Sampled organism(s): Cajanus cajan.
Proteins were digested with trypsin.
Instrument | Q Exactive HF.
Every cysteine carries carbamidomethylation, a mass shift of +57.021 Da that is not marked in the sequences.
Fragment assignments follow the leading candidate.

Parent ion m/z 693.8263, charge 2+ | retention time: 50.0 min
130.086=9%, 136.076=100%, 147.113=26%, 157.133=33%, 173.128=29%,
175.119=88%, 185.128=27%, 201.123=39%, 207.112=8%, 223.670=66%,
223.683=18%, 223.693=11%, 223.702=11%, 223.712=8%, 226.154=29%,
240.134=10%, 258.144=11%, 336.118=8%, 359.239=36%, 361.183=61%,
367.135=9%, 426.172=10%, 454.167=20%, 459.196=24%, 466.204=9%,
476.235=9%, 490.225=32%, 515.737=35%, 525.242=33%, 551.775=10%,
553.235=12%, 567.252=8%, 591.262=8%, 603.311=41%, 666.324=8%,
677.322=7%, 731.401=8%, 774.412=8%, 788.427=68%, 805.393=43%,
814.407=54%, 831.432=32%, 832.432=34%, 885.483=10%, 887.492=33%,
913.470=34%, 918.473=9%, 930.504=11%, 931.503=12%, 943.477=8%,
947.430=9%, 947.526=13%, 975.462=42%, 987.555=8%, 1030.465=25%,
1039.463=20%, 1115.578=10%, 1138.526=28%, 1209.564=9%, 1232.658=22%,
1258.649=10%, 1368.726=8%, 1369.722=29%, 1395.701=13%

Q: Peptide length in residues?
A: 12 residues long.

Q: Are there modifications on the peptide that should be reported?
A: Yes, the peptide has oxidation on M5.

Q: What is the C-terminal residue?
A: Lysine [K].

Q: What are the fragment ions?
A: y1-NH3 at 130.09; immonium Y at 136.08; y1 at 147.11; a2 at 157.13; b2 at 185.13; y2-H2O at 258.14; y4 at 476.24; y5 at 591.26; y7 at 805.39; y9-CH4SO at 975.46; y9 at 1039.46; y10-CH4SO at 1138.53; y11-CH4SO at 1209.56

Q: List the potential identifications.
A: IAYSM[+15.9949]ITDAEEK 99%

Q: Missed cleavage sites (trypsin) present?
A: Missed cleavages: none.

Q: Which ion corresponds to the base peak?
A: Ion immonium Y is the peak at m/z 136.076: the immonium ion of tyrosine.